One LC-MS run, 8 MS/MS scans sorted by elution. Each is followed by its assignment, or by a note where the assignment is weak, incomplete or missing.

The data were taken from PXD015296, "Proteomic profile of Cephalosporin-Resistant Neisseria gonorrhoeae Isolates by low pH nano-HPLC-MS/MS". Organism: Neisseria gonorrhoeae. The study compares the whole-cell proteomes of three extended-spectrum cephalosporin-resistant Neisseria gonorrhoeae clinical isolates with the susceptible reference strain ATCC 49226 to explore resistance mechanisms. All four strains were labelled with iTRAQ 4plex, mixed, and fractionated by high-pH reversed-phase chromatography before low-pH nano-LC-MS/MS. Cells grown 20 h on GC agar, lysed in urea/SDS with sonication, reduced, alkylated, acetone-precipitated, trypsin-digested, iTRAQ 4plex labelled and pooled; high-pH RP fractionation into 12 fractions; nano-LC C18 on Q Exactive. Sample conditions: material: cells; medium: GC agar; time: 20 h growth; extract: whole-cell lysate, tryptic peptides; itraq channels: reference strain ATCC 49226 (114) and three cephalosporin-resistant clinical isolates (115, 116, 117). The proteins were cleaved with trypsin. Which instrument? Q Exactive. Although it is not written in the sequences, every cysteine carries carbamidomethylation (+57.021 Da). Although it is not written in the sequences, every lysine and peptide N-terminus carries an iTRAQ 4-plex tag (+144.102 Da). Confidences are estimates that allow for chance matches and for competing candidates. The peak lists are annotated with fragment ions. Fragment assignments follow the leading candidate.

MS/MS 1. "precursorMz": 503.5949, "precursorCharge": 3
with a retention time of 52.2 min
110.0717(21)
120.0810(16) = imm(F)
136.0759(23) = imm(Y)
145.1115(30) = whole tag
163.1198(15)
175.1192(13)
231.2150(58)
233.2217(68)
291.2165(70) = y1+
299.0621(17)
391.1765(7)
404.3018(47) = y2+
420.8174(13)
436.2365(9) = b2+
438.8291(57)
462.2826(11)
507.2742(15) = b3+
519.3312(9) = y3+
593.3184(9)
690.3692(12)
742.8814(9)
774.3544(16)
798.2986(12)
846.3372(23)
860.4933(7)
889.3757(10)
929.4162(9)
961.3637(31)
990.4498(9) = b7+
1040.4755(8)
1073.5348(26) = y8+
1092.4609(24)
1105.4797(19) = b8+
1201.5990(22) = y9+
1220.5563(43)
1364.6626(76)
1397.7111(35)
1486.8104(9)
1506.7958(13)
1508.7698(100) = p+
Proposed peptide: YQAFQADDIK with a sodium ion in place of a proton (+21.982 Da) (unlocalised)
Assignment confidence: 0.90
Alternatives: none found
Observed mass: 1507.763 Da

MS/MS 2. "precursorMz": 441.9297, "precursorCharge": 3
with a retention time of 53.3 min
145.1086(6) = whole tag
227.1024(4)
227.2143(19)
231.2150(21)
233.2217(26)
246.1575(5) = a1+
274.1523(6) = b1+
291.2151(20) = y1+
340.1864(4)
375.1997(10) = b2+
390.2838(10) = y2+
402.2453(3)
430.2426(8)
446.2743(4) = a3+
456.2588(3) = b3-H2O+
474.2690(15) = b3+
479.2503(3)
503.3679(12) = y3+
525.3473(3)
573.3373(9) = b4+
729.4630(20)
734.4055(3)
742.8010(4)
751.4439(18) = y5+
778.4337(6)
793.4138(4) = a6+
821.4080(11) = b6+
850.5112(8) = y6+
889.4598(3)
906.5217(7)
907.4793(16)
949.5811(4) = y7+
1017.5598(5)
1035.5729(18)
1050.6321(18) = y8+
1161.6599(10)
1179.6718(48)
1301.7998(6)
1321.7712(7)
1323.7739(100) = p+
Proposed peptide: ETVVPELVK with a sodium ion in place of a proton (+21.982 Da) (unlocalised)
Assignment confidence: 0.90
Alternatives: none found
Protein match: Large ribosomal subunit protein uL5 (rplE, Q5F5T9) | Residues: 10-18 | Observed mass: 1322.767 Da

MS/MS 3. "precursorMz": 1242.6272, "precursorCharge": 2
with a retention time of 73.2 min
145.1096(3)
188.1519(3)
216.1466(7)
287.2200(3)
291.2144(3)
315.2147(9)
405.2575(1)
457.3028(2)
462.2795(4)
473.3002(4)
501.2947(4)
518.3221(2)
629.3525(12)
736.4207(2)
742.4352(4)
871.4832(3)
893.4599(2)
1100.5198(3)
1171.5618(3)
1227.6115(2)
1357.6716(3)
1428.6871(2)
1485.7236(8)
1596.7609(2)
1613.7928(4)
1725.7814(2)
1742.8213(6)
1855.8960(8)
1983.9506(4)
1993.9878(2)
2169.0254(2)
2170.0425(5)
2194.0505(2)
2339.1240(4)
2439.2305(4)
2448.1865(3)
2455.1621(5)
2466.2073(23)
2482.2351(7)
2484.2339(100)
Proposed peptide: unknown
Observed mass: 2483.240 Da

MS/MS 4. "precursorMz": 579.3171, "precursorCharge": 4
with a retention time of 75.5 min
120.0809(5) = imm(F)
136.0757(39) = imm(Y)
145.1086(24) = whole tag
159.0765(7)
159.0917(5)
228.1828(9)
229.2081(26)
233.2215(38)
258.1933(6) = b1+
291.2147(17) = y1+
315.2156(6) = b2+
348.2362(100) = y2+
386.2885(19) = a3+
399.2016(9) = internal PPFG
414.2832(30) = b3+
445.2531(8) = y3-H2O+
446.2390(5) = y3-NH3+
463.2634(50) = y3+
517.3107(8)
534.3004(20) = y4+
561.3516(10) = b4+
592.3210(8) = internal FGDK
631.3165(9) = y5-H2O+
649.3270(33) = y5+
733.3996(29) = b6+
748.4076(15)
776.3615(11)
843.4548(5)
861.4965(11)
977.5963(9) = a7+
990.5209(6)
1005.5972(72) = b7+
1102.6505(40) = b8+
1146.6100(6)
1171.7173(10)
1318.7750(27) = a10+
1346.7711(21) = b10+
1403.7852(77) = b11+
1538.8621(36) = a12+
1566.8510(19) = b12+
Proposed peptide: IGVFGDKPPFGYVDAN[+0.9840]GK
Assignment confidence: 0.99
Alternatives: none found
Theoretical neutral mass: 2313.2371 Da | Precursor error: +1.0 ppm | Observed mass: 2313.239 Da | Residues whose order the peaks leave open: G5-D6, P9-F10

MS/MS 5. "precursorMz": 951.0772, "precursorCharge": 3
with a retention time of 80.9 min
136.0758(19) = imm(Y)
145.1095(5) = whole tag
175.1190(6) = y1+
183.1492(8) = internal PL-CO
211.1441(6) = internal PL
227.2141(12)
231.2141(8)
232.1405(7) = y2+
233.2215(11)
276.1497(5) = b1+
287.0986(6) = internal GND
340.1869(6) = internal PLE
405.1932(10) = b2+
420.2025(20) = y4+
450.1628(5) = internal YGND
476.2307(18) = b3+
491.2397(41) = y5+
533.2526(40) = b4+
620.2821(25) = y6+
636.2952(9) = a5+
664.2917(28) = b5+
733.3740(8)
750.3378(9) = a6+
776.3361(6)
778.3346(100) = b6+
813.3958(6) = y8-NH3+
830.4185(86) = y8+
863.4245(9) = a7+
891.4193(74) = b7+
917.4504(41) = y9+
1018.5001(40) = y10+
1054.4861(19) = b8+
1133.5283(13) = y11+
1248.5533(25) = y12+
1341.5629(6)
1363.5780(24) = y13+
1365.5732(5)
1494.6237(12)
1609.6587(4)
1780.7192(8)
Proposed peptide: MEAGMNLYGNDM[+15.9949]DDDTSPLEAGMGR with an M+1 precursor
Assignment confidence: 0.60
Alternatives: MEAGMNLYGN[+0.9840]DM[+15.9949]DDDTSPLEAGMGR, probability 0.30
Either deamidation, or the instrument picked a heavier isotope.
Observed mass: 2850.210 Da (M+1 peak)

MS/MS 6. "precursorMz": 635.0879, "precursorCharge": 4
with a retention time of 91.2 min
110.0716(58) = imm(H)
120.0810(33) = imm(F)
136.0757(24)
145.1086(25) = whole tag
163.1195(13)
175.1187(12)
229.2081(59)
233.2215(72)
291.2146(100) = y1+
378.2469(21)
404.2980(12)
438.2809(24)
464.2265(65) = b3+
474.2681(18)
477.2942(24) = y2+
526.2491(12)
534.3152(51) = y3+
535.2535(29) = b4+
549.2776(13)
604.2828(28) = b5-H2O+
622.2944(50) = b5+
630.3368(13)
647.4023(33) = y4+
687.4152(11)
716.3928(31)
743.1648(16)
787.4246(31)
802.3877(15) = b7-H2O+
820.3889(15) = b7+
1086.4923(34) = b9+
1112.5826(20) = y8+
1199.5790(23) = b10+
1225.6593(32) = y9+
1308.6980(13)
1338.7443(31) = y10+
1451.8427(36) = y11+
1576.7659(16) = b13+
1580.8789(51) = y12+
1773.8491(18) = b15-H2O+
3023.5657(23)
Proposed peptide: GFDASPTHELLIEQSVLGWK, carrying a sodium ion in place of a proton (+21.982 Da) at an undetermined site
Assignment confidence: 0.90
Alternatives: none found
Observed mass: 2536.322 Da

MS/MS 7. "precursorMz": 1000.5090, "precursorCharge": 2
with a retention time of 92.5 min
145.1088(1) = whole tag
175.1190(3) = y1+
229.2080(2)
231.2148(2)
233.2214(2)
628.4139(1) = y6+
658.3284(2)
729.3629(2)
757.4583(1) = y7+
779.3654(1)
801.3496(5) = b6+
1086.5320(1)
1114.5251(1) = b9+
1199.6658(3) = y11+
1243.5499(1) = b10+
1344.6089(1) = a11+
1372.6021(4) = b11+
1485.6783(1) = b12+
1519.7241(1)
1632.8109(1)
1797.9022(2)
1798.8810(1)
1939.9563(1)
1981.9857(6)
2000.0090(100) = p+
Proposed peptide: YLGGEDLAEEEIVGALR plus a sodium ion in place of a proton (+21.982 Da), site not determined
Assignment confidence: 0.40
Alternatives: none found
Observed mass: 1999.003 Da

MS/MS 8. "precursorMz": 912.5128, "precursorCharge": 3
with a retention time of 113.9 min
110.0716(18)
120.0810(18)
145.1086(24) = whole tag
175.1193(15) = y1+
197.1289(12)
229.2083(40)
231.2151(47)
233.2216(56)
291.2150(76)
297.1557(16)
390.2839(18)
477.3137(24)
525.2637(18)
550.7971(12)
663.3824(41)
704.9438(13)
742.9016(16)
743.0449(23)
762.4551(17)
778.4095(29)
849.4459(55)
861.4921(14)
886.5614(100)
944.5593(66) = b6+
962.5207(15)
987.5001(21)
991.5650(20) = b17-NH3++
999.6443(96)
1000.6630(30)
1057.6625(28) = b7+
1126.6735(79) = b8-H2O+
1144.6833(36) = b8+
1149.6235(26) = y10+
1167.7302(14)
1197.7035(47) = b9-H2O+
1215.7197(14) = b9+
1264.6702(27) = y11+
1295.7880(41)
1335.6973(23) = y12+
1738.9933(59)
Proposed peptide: KVAVEEISAAIAN[+0.9840]AQTLVVAEYR with an M+1 precursor
Assignment confidence: 0.60
Alternatives: none found
Observed mass: 2734.517 Da (M+1 peak)